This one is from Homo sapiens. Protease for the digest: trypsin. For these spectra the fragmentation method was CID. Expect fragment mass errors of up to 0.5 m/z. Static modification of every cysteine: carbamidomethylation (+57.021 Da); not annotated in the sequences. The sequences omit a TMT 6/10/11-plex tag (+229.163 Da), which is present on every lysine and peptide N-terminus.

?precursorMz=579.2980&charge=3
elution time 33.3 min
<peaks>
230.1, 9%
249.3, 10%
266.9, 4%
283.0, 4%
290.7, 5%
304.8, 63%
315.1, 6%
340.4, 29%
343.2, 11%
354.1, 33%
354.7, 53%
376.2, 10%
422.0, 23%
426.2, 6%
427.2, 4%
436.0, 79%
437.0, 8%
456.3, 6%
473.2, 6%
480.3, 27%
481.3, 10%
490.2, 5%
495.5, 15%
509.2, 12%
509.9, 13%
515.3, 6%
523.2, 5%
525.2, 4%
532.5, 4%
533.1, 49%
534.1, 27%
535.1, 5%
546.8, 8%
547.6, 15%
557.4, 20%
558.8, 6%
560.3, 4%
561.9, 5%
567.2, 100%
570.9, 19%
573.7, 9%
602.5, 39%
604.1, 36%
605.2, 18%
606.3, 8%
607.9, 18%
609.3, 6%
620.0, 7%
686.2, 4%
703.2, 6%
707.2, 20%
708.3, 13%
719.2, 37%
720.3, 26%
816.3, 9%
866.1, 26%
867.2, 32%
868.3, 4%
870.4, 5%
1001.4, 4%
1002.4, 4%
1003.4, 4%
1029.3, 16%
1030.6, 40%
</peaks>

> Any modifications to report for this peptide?
No reportable modification.

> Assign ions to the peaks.
304.8 b3(2+)
315.1 a1
343.2 b1
354.7 b4(2+)
436.0 y3
437.0 y3 iso1
480.3 b2
481.3 b2 iso1
509.2 b6(2+)
533.1 y4
567.2 b7(2+)
602.5 b8(2+)
604.1 y5
605.2 y5 iso1
707.2 b4
719.2 y6
866.1 y7
870.4 b5
1029.3 y8

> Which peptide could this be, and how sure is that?
LHQVYFDAPTCR
Confidence: very strong
Not ruled out: none close

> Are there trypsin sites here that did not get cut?
No missed sites.

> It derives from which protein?
Synaptophysin (SYP, P08247), residues 77 to 88.